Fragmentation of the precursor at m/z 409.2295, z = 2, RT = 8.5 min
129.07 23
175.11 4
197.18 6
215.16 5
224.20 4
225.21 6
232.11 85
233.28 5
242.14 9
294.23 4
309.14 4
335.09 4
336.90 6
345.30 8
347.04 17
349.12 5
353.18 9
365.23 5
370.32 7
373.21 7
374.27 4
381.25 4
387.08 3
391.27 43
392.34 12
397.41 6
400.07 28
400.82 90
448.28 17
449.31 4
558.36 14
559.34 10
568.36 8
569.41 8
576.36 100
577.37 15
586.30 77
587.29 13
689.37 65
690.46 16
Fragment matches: 175.11: y(1) | 232.11: y(2) | 347.04: y(3) | 448.28: y(4) | 576.36: y(5) | 689.37: y(6) | 345.30: y(6) 2+ | 242.14: b(2) | 370.32: b(3) | 586.30: b(5) | 215.16: y(2)-NH3 | 224.20: b(2)-H2O | 225.21: b(2)-NH3 | 353.18: b(3)-NH3 | 568.36: b(5)-H2O | 569.41: b(5)-NH3 | 558.36: a(5) or y(5)-H2O | 400.07: precursor-H2O 2+ | 449.31: y(4) 13C | 577.37: y(5) 13C | 587.29: b(5) 13C | 690.46: y(6) 13C
Top candidate: KIQTDGR
Confidence: almost certain
Modifications: none | Chemical formula: C33H60N12O12 | Monoisotopic mass: 816.4454 Da | Precursor error: -1.1 ppm | Share of listed intensity explained: 68% | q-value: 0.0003 | Protein match: Putative septation protein SpoVG (spoVG, A6QEF1) | Location: 10-16 | Residues the ladder does not order: none

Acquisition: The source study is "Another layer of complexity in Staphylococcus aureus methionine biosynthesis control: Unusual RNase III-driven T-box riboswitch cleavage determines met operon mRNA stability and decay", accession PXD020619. Sample source (organism): Staphylococcus aureus subsp. aureus str. Newman. Cleavage enzyme: trypsin. How were the ions fragmented? By CID. Fragment m/z values are accurate only to about 0.5.